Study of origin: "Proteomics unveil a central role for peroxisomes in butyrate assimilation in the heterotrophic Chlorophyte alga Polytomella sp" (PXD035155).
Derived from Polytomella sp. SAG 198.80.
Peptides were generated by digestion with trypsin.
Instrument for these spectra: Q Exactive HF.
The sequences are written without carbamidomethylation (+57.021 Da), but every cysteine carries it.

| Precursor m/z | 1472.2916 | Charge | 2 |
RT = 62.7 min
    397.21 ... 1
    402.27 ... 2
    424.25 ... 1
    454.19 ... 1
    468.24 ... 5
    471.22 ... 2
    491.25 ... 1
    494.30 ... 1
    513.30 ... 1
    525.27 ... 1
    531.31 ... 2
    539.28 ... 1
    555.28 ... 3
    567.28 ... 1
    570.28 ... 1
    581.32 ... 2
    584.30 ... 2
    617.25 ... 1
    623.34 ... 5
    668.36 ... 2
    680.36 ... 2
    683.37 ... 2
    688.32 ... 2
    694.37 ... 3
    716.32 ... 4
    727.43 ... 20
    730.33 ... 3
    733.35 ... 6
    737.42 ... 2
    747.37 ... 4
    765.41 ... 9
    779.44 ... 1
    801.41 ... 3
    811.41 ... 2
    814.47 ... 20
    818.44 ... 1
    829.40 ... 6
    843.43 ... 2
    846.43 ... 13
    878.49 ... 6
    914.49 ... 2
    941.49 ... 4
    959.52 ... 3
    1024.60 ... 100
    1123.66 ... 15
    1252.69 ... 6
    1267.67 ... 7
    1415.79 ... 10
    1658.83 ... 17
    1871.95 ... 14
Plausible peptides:
1. VYLDAGNLLLNVNEYEVPISPVEAAIK | 99%
Mods: none
Chemical formula: C135H215N31O42
Theoretical neutral mass: 2942.5641 Da
Precursor error: +1.5 ppm
Matched intensity: 75%
Bond coverage: 13 of 26
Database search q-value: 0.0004
Explained peaks:
397.21: internal-PVEA
402.27: y4
468.24: internal-PVEAA
491.25: b4
494.30: internal-PISPV
513.30: y5-H2O
531.31: y5
581.32: internal-PVEAAI
623.34: internal-PISPVE
716.32: b7-NH3
727.43: y7
733.35: b7
814.47: y8
818.44: a8
829.40: b8-NH3
846.43: b8
941.49: b9-H2O
959.52: b9
1024.60: y10
1123.66: y11
1252.69: y12
1415.79: y13
1871.95: y17